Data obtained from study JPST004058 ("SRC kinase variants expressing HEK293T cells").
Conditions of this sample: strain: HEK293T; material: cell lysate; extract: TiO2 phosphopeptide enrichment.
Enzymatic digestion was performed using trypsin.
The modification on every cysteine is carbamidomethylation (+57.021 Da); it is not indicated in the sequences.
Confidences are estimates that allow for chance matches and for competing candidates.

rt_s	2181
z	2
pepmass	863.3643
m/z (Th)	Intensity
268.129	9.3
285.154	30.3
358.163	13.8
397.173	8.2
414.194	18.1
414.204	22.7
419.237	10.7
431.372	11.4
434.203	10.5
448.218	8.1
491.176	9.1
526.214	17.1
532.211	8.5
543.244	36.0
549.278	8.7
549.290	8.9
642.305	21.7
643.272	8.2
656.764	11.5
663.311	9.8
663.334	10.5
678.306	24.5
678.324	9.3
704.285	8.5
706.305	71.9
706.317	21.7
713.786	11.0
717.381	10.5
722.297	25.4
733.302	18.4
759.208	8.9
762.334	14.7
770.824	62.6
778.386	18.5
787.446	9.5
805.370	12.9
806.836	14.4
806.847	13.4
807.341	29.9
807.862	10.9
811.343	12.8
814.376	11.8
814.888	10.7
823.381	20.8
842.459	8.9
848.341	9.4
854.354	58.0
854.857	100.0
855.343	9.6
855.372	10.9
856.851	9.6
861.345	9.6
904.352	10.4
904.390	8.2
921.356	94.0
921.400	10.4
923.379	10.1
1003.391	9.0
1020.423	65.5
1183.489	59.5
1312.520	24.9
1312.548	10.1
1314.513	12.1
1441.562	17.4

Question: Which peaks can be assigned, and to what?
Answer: 854.857 (prec-17^2+), 921.356 (y6), 706.305 (b6), 1020.423 (y7), 770.824 (y11^2+), 1183.489 (y8), 854.354 (prec-18^2+), 543.244 (b5), 285.154 (b3), 1312.520 (y9), 678.306 (a6), 414.194 (b4), 1441.562 (y10), 526.214 (b5-17), 358.163 (internal VEE), 805.370 (b7), 814.376 (prec-98^2+), 656.764 (y9^2+), 268.129 (b3-17), 678.324 (y5), 1003.391 (y7-17), 549.278 (y4), 397.173 (b4-17)

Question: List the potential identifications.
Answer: NAVEEYVY[Phospho]EMRDK [0.99]

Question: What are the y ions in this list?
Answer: y4, y5, y6, y7, y8, y9, y10 and y11.

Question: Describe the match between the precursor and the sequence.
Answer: We calculate m/z 863.3631, so the error is +1.4 ppm.